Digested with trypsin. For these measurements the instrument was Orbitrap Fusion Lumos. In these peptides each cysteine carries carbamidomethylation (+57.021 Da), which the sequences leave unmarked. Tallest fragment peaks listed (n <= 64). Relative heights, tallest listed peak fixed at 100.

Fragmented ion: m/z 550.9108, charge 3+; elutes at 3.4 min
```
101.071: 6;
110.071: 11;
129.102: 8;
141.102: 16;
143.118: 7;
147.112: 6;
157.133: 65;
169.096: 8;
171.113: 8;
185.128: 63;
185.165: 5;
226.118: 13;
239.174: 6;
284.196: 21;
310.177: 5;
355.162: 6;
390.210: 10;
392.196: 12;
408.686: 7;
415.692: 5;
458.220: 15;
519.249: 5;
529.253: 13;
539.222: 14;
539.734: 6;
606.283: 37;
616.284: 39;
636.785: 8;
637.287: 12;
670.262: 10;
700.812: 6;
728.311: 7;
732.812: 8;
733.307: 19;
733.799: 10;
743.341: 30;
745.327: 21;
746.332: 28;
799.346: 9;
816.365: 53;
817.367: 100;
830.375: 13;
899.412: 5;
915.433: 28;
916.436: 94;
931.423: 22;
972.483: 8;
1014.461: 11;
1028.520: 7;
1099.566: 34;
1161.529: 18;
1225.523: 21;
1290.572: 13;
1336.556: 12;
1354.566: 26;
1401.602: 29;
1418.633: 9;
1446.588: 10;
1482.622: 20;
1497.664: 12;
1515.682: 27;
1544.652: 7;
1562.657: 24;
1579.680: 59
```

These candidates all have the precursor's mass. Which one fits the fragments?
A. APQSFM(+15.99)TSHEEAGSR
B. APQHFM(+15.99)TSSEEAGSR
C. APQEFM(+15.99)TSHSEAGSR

It's C: APQEFM(+15.99)TSHSEAGSR. The number of matched b and y ions is 6 for A, 7 for B and 13 for C.

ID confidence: near certain, 99%
Labelled peaks:
101.07  Q immonium
110.07  H immonium
141.10  a2
169.10  b2
355.16  int(PQE)
390.21  y4
415.69  y8^2+
519.25  y5
539.73  y10^2+
606.28  y6
732.81  y13-H2O^2+
733.31  y13-NH3^2+
743.34  y7
830.38  y8
931.42  y9
1014.46  y10-CH4SO
1161.53  y11-CH4SO
1225.52  y11
1290.57  y12-CH4SO
1336.56  y12-H2O
1354.57  y12
1418.63  y13-CH4SO
1482.62  y13
1515.68  y14-CH4SO
1562.66  y14-NH3
1579.68  y14